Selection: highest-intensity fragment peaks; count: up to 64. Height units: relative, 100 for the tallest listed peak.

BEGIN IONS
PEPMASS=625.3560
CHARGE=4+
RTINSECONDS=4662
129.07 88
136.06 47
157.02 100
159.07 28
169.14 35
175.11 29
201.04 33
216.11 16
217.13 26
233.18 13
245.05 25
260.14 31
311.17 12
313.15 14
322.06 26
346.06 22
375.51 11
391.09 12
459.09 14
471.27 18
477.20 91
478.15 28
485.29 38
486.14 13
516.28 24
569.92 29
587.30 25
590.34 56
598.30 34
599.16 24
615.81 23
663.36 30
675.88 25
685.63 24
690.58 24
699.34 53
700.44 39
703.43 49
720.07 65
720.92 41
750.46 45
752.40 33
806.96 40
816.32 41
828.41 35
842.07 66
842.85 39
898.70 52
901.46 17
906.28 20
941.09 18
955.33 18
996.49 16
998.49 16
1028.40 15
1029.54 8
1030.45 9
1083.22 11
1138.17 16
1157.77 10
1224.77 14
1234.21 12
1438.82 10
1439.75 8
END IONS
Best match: LMTLTKPSREAPLPFILLGGSEK, probability 99%
Calculated mass: 2497.3978 Da
Intensity explained: 42%
From protein: Rap guanine nucleotide exchange factor 2 (Rapgef2, Q8CHG7)
Residues: 385-407
Protein's organism: Mus musculus
Measured neutral mass: 2497.395 Da
Residues the ladder does not order: L1-M2, T3-K6, P7-R9, A11-P12, P14-F15, G19-K23
Peaks accounted for: 477.20 y5, 590.34 y6, 703.43 y7, 816.32 y8, 587.30 y11++, 906.28 y17++, 752.40 y21+++, 245.05 b2, 1028.40 b9, 1157.77 b10, 663.36 b12++, 1438.82 b13, 720.07 b13++, 842.07 b15++, 898.70 b16++, 955.33 b17++, 129.07 y1-H2O, 217.13 a2, 346.06 b3 or y3-NH3, 459.09 b4 or y5-H2O, 478.15 y5 iso1, 1029.54 b9 iso1, 1439.75 b13 iso1

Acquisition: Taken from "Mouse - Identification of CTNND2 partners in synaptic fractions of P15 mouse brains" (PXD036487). In terms of species, the sample is from Mus musculus. Sample conditions: strain: Swiss; material: brain synaptic membrane fraction; time: postnatal day 15. The proteins had been digested by trypsin. Spectra from Orbitrap Fusion, fragmentation method HCD. The fragment scans are low resolution (about ±0.5 m/z).